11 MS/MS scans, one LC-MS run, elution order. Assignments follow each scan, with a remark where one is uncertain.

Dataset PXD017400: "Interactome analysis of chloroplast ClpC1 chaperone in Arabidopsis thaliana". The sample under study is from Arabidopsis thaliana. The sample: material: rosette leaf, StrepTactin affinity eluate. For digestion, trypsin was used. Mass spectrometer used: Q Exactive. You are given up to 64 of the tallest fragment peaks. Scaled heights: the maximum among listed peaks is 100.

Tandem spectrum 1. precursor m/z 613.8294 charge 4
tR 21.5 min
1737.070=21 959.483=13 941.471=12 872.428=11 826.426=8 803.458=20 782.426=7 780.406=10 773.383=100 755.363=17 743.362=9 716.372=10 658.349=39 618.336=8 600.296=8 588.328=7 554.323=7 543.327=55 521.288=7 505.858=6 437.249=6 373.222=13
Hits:
1. LVDPKTGDEKPITVSVDDGIRPT - good, 90%
Share of listed intensity explained: 70%
Cleavages seen: 7 of 22
Precursor neutral mass: 2451.288 Da
Order not shown by the fragments: V2-D8, E9-V14, S15-V16, G19-I20, R21-T23
Fragment assignments: y(3) 373.222, y(5) 543.327, y(6) 658.349, y(7) 773.383, y(9) 959.483, y(22)+++ 780.406, b(8) 826.426, y(7)-H2O 755.363, y(9)-H2O 941.471, b(15)-NH3++ 782.426

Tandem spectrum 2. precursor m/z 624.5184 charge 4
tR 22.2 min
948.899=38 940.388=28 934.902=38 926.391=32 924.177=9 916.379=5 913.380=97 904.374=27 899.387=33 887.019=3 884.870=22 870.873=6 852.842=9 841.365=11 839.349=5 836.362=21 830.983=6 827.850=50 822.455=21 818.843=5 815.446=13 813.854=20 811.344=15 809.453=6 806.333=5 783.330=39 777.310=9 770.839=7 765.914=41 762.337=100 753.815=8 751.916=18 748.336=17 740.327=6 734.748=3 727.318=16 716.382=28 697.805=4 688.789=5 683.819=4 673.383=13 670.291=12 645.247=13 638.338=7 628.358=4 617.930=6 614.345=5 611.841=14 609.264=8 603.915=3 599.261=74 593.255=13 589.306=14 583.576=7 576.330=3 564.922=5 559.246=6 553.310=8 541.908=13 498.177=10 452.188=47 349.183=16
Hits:
1. FGDENERSRAMTEMNGAFCSSR - good, 90%
Share of listed intensity explained: 53%
Cleavages seen: 9 of 21
Precursor neutral mass: 2494.044 Da
Order not shown by the fragments: G2-T12, S20-R22
Fragment assignments: y(3) 349.183, y(4) 452.188, y(5) 599.261, y(6) 670.291, y(7) 727.318, y(8) 841.365, y(21)+++ 783.330, b(12)++ 697.805, b(13)++ 762.337, b(14)++ 827.850, b(15)++ 884.870, b(16)++ 913.380, b(16)+++ 609.264, b(17)++ 948.899, b(13)-NH3++ 753.815, b(14)-H2O++ 818.843, b(16)-H2O++ 904.374, b(17)-NH3++ 940.388

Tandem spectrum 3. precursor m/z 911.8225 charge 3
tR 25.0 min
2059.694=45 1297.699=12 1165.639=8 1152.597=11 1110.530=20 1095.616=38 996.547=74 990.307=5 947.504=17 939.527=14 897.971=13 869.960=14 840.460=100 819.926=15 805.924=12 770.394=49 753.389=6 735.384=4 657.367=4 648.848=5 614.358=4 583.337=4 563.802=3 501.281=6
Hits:
1. GIMKPRPVSQAMQDVVGVPEIPRTQ - good, 90%
Share of listed intensity explained: 74%
Cleavages seen: 10 of 24
Precursor neutral mass: 2732.446 Da
Order not shown by the fragments: G1-K4, P5-A11, Q13-D14, P19-E20, P22-Q25
Fragment assignments: y(4) 501.281, y(5) 614.358, y(7) 840.460, y(8) 939.527, y(9) 996.547, y(10) 1095.616, y(21)++ 1152.597, b(11) 1165.639, b(11)++ 583.337, b(12)++ 648.848, b(14)++ 770.394, b(15)++ 819.926, b(17)++ 897.971, b(18)++ 947.504

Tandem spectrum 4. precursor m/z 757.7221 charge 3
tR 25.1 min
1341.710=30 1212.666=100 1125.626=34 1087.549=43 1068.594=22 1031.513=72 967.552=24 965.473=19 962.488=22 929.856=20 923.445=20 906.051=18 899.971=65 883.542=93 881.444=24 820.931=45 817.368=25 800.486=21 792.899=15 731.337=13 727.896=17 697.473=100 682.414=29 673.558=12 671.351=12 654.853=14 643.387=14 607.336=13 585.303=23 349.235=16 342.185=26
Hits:
1. PIMMSAGELESGNAGEPAKLIR - good, 90%
Share of listed intensity explained: 62%
Cleavages seen: 10 of 21
Precursor neutral mass: 2270.144 Da
Order not shown by the fragments: I2-M3, S5-A6, G7-E8, G12-A14, G15-E16, P17-R22
Fragment assignments: y(6) 697.473, y(6)++ 349.235, y(8) 883.542, y(11) 1125.626, y(12) 1212.666, y(13) 1341.710, y(13)++ 671.351, y(14)++ 727.896, y(16)++ 820.931, y(18)++ 899.971, y(19)++ 965.473, y(21)++ 1087.549, b(3) 342.185, b(8) 817.368

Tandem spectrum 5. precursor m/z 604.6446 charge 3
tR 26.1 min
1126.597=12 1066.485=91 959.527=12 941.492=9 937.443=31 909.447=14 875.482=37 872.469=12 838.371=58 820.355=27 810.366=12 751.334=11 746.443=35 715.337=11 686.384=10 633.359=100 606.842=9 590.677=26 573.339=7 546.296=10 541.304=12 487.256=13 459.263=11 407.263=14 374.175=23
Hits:
1. SSFRESGSVEIPEFLK - good, 90%
Share of listed intensity explained: 69%
Cleavages seen: 6 of 15
Precursor neutral mass: 1810.912 Da
Order not shown by the fragments: S1-G7, P12-E13, F14-K16
Fragment assignments: y(3) 407.263, y(5) 633.359, y(6) 746.443, y(7) 875.482, b(7) 751.334, b(8) 838.371, b(9) 937.443, b(10) 1066.485, b(8)-H2O 820.355, IPEF internal 487.256

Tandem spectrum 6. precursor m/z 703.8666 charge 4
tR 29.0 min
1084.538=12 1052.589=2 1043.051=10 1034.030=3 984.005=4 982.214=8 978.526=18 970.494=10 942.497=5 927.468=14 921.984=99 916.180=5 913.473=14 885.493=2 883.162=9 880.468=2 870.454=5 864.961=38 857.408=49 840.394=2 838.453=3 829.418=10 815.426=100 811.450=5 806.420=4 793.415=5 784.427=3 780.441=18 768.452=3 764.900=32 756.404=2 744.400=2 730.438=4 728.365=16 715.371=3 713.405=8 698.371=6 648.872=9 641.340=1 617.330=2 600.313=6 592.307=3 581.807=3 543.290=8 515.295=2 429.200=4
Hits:
1. GRDTLGQEINVTCEVQQLLGNNRVR - good, 90%
Share of listed intensity explained: 83%
Cleavages seen: 10 of 24
Precursor neutral mass: 2811.437 Da
Order not shown by the fragments: G1-L5, V15-R25
Fragment assignments: y(11)++ 648.872, y(12)++ 713.405, y(13)++ 764.900, y(14)++ 815.426, y(15)++ 864.961, y(16)++ 921.984, y(17)++ 978.526, y(18)++ 1043.051, b(5) 543.290, b(6) 600.313, b(7) 728.365, b(8) 857.408, b(9) 970.494, b(10) 1084.538, b(11)++ 592.307, y(5)-NH3 641.340, y(6)-NH3 698.371, y(7)-NH3 811.450, y(9)-NH3 1052.589, y(13)-NH3++ 756.404, y(14)-H2O++ 806.420, y(16)-NH3++ 913.473, y(18)-H2O++ 1034.030, b(8)-NH3 840.394, a(5) 515.295, a(8) 829.418, a(9) 942.497

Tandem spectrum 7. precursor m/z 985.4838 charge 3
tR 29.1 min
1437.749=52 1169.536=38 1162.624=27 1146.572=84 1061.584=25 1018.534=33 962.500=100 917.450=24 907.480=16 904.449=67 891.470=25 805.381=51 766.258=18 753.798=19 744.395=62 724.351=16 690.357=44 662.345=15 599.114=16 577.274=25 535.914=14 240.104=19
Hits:
1. TKLSFGSFDADFSITSSTVAFPQSEKR with an M+1 precursor - good, 90%
Share of listed intensity explained: 42%
Cleavages seen: 7 of 26
Precursor neutral mass: 2953.430 Da (M+1 peak)
Order not shown by the fragments: T1-D11, F12-I14, T15-S17, P22-R27
Fragment assignments: y(6) 744.395, y(7) 891.470, y(8) 962.500, y(9) 1061.584, y(10) 1162.624, y(13) 1437.749, b(11) 1169.536

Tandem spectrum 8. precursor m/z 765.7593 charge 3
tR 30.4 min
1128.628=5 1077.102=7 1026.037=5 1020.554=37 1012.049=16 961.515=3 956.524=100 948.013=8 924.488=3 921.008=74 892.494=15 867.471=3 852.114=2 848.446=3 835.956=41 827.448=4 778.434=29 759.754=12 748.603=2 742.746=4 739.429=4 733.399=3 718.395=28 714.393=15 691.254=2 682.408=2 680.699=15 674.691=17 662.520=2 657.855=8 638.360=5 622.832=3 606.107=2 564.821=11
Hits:
1. AALQAGIDKLADCVGLTLGPRGR - good, 90%
Share of listed intensity explained: 84%
Cleavages seen: 10 of 22
Precursor neutral mass: 2294.256 Da
Order not shown by the fragments: A11-D12, C13-R23
Fragment assignments: y(11) 1128.628, y(11)++ 564.821, y(13)++ 657.855, y(14)++ 714.393, y(15)++ 778.434, y(16)++ 835.956, y(17)++ 892.494, y(18)++ 921.008, y(19)++ 956.524, y(20)++ 1020.554, y(21)++ 1077.102, y(21)+++ 718.395, y(7)-NH3 739.429, y(16)-NH3++ 827.448, y(19)-NH3++ 948.013, y(20)-NH3++ 1012.049, precursor-H2O+++ 759.754

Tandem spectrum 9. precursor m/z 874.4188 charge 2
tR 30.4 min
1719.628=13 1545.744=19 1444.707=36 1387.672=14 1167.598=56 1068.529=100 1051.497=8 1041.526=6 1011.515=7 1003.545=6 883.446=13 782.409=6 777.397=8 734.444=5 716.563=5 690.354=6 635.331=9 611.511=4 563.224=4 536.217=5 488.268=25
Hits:
1. AMTGGYVGQTFFPRCI - firm, 99%
Share of listed intensity explained: 84%
Cleavages seen: 10 of 15
Precursor neutral mass: 1746.823 Da
Order not shown by the fragments: A1-M2, G5-Y6, P13-I16
Fragment assignments: y(4) 488.268, y(5) 635.331, y(6) 782.409, y(7) 883.446, y(8) 1011.515, y(9) 1068.529, y(10) 1167.598, y(12) 1387.672, y(13) 1444.707, y(14) 1545.744, y(9)-NH3 1051.497, b(6)-H2O 563.224

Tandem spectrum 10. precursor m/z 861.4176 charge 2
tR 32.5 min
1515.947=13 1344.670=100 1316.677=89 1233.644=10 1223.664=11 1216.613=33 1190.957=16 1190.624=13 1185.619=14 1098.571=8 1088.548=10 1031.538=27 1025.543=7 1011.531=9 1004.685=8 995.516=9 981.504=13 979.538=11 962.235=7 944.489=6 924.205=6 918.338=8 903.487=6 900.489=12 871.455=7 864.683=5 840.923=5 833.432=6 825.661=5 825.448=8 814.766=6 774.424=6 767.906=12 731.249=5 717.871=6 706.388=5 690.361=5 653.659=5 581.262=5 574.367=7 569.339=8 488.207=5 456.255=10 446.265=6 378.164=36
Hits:
1. DALRLPSFMGQQPFD - firm, 99%
Share of listed intensity explained: 54%
Cleavages seen: 7 of 14
Precursor neutral mass: 1720.821 Da
Order not shown by the fragments: D1-R4, P6-F8, P13-D15
Fragment assignments: y(3) 378.164, b(4) 456.255, b(5) 569.339, b(8) 900.489, b(9) 1031.538, b(10) 1088.548, b(11) 1216.613, b(12) 1344.670, y(4)-H2O 488.207, a(12) 1316.677

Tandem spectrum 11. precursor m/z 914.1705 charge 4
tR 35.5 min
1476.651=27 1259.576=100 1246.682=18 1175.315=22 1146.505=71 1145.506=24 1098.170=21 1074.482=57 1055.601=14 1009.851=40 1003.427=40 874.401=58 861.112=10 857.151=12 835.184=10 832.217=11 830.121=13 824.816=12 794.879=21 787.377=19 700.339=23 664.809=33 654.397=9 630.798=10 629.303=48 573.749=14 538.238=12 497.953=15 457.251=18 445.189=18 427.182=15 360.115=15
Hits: unassigned
Precursor neutral mass: 3652.653 Da